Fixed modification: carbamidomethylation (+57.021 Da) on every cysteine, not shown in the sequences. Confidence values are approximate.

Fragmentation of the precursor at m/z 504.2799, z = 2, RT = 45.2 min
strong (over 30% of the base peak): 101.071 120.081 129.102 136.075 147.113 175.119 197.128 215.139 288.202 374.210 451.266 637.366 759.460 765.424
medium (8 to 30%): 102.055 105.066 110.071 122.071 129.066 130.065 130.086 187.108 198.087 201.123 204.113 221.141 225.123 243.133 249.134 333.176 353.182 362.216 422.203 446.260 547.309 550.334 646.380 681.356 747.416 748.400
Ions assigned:
- 637.37: y5
- 215.14: a2
- 765.42: y6
- 451.27: y3
- 175.12: y1
- 101.07: imm(Q)
- 136.08: imm(Y)
- 374.21: y6-H2O++
- 288.20: y2
- 748.40: y6-NH3
- 550.33: y4
- 225.12: b2-H2O
- 353.18: b3-H2O
- 102.06: a1
- 187.11: SV internal
- 747.42: y6-H2O
- 243.13: b2
Matches:
- EIQSVYIR | 99%
Molecular formula: C45H74N12O14 | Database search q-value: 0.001 | Protein match: Pygopus homolog 2 (PYGO2, Q9BRQ0) | Position in protein: 387-394 | Order not fixed by the main ion series: E1-I2

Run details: organism=Homo sapiens. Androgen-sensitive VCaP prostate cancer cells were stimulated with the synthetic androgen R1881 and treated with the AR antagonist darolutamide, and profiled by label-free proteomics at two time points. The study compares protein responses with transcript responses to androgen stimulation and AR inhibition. Sample details: strain: VCaP; material: prostate cancer cell line. Proteins were proteolysed with trypsin. Spectra were acquired by HCD fragmentation; the instrument was Q Exactive Plus.